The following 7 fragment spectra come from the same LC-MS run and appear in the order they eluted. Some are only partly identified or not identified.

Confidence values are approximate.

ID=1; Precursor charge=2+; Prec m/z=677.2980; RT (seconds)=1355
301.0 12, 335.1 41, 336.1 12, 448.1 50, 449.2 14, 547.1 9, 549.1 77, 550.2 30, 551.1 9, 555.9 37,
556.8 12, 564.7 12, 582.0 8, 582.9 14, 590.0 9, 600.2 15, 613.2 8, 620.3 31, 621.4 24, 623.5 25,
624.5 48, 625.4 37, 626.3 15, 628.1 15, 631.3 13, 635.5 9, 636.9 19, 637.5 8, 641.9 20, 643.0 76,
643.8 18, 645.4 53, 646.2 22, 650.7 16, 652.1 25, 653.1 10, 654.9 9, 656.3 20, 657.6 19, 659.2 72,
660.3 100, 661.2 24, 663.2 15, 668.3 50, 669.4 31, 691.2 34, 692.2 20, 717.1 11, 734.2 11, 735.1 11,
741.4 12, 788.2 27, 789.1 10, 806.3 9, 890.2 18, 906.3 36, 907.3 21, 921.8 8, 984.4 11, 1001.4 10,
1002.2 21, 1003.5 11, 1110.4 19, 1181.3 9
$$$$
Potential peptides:
* (+57.02)-GEGM(+15.99)SQAATIC(+57.02)R: low, 50%
* GE(+57.02)GM(+15.99)SQAATIC(+57.02)R: very low, 15%
* something unlisted: very low, 35%
The site of the modification is ambiguous.
Neutral mass: 1352.581 Da
Fragment annotation, assuming the first:
ion	m/z
b3	301.0
y2	335.1
b4 or y3	448.1
y4	549.1
y4 13C	550.2
y10 2+	555.9
y5	620.3
b6	663.2
p-H2O 2+	668.3
y6	691.2
b7	734.2
b8-NH3	788.2
b8-NH3 13C	789.1
y8	906.3
y8 13C	907.3
b10-H2O	1001.4
y10	1110.4

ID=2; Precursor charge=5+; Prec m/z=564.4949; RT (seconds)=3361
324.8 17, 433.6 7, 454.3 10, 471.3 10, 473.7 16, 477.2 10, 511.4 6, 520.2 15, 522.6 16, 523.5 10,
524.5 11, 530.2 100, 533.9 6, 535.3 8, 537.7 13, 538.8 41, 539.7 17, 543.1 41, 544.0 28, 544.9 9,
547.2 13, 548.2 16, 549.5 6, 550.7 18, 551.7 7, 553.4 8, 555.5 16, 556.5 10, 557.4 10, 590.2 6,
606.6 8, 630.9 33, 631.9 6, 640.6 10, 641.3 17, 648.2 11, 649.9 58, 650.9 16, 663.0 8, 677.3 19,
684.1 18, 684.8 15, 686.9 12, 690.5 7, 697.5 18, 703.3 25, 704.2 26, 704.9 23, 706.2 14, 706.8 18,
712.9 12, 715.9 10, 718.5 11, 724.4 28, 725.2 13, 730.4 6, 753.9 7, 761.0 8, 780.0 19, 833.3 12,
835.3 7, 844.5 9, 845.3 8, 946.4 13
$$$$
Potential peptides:
* (+57.02)-IHKPDPWLSEFLSQYRETHHIK: very low, 25%
* IH(+57.02)KPDPWLSEFLSQYRETHHIK: very low, 5%
* something unlisted: moderate, 70%
The site of the modification is ambiguous.
Neutral mass: 2817.438 Da
Fragment annotation, assuming the first:
ion	m/z
b5 2+	324.8
b10 2+	630.9
y10 2+	649.9
b12 2+	761.0
y12 2+	780.0
y13 2+	844.5

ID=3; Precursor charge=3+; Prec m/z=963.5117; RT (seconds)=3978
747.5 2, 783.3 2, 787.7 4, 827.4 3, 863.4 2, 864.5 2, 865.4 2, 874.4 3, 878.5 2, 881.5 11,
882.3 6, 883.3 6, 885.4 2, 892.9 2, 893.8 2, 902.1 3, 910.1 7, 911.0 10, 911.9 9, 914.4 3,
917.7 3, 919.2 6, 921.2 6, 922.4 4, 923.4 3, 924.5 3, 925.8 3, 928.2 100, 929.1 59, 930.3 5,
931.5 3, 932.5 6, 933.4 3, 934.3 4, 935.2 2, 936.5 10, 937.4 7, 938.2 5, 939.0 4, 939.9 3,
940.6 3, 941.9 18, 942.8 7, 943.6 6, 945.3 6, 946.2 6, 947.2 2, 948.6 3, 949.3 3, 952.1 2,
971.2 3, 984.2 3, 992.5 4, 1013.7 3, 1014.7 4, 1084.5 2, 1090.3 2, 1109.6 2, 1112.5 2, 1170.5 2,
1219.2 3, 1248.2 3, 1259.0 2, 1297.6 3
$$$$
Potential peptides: no reliable match
Neutral mass: 2887.513 Da

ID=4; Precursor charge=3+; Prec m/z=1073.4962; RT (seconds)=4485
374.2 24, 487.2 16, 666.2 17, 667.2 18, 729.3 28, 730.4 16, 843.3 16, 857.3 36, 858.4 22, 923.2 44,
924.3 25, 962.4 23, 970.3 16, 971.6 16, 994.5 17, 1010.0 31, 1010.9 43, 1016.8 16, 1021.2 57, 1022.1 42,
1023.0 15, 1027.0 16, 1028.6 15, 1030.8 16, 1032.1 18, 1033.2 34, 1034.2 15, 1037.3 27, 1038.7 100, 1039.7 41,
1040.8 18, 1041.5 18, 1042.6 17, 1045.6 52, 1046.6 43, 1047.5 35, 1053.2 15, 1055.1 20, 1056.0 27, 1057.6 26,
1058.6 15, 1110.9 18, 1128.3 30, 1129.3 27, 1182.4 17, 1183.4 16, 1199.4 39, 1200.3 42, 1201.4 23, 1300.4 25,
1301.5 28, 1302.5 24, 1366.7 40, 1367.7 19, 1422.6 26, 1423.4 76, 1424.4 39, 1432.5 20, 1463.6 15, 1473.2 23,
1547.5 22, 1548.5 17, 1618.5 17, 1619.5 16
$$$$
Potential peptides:
* YMN(+0.98)C(+57.02)GQTC(+57.02)IAPDYILC(+57.02)EASLQNQIVQK: low, 50%
* YMNC(+57.02)GQ(+0.98)TC(+57.02)IAPDYILC(+57.02)EASLQNQIVQK: very low, 15%
* YMNC(+57.02)GQTC(+57.02)IAPDYILC(+57.02)EASLQN(+0.98)QIVQK: very low, 10%
* something unlisted: very low, 25%
The site of the modification is ambiguous.
Neutral mass: 3217.467 Da
Fragment annotation, assuming the first:
ion	m/z
y3	374.2
y4	487.2
y6	729.3
y6 13C	730.4
y7	857.3
y7 13C	858.4
y8	970.3
y17 2+	1010.0
y18 2+	1045.6
y9	1057.6
y9 13C	1058.6
y10	1128.3
b10-H2O or y20 2+	1182.4
b10	1200.3
b10 13C	1201.4
b23 2+	1366.7
b24 2+	1423.4
b25-H2O 2+	1463.6

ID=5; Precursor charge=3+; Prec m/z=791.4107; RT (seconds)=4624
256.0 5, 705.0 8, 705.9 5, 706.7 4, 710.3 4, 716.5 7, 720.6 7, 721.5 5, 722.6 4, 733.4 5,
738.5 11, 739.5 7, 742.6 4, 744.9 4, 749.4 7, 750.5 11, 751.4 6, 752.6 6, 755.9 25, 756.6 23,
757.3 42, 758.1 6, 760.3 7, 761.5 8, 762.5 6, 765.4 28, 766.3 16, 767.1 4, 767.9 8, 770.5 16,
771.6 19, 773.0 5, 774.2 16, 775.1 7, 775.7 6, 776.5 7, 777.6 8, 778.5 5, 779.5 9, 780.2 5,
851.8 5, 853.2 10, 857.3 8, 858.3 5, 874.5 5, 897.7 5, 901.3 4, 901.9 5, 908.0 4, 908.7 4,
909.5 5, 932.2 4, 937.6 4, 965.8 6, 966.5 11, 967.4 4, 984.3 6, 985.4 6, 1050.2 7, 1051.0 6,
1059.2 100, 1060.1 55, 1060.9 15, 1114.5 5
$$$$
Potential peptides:
* (+57.02)-VVWDLDRPLETDC(+57.02)TLELLK: very low, 30%
* something unlisted: moderate, 70%
Neutral mass: 2371.210 Da
Fragment annotation:
ion	m/z
b2	256.0
a6	757.3
y15 2+	908.7
y17 2+	1059.2

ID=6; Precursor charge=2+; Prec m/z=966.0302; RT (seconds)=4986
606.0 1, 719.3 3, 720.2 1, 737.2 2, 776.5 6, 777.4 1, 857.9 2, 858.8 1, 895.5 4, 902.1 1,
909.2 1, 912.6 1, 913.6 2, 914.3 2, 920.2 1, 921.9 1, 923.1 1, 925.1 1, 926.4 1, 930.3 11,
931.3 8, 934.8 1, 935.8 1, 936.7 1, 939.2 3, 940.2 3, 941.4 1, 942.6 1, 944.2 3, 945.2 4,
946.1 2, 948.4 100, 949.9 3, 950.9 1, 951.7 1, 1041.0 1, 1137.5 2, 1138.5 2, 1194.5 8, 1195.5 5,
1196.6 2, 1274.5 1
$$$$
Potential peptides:
* ESYPFLPTVID(+57.02)GVVLPK: very low, 30%
* something unlisted: moderate, 70%
Neutral mass: 1930.046 Da
Fragment annotation:
ion	m/z
b6-H2O	719.3
b6-H2O 13C	720.2
y14 2+	776.5
y15 2+	857.9
y11	1194.5
y11 13C	1195.5

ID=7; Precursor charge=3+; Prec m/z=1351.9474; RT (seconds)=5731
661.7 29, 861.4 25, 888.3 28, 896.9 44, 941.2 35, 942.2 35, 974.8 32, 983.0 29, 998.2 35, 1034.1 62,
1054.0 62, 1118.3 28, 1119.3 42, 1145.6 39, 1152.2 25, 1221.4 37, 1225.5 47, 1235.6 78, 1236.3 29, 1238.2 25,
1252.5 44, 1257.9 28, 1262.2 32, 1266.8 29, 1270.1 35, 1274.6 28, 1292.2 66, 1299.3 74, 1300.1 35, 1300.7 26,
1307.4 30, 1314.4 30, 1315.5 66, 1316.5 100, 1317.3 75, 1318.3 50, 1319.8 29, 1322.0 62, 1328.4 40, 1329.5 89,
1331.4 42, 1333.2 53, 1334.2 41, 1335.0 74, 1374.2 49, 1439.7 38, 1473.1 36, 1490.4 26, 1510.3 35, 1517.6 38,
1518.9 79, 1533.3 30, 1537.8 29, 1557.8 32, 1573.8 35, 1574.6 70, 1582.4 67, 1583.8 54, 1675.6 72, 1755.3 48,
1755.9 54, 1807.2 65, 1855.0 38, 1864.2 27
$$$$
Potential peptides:
* LDVDTC(+57.02)WQC(+57.02)LEYYAGLAASM(+15.99)AGEHIQLPGGSFGYTR isolated at M+1: low, 55%
* something unlisted: low, 45%
Neutral mass: 4052.820 Da (M+1 peak)
Fragment annotation:
ion	m/z
y9	941.2
y19 2+	998.2
y22 2+	1118.3
y24 2+	1235.6
b10-NH3	1274.6
y35 3+	1314.4
y29 2+	1582.4
b12	1583.8
y30 2+	1675.6
y31 2+	1755.3

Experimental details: Experimental condition: material: liver. Proteolytic enzyme: trypsin. These are CID spectra. MS2 resolution: low (0.5 m/z tolerance).